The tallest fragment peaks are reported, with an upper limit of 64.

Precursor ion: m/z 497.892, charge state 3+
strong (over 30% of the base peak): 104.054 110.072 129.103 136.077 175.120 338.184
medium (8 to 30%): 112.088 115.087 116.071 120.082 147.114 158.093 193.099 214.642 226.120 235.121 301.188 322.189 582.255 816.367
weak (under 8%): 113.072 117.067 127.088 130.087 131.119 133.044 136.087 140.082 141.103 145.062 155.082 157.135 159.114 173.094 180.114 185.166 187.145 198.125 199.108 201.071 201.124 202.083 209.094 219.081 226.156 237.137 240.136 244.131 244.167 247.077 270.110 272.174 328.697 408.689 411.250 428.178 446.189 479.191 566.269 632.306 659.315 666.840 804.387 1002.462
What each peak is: y1 175.120, imm(Y) 136.077, imm(H) 110.072, y2 338.184, imm(M) 104.054, y6 816.367, imm(R-NH3) 112.088, y1-NH3 158.093, y4 582.255, internal PHED 479.191, y8 1002.462, a2 219.081, internal DDKS 446.189, b2 247.077, y6^2 408.689
Sequence: MDDKSVPHEDYR
P(correct): 99%
PTMs: none
Formula: C62H94N18O23S
Calculated mass: 1490.6460 Da
Share of listed intensity explained: 42%
Cleavages seen: 6 of 11

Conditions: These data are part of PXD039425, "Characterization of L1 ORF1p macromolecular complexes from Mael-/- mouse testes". Source species: Mus musculus. Recorded for this sample: strain: C57BL/6; material: testis extract; genotype: Mael knockout; time: 3 months of age; treatment: anti-ORF1p immunoprecipitation; rnase treatment: none. The sample was digested using trypsin. MS/MS on Q Exactive, fragmentation by HCD.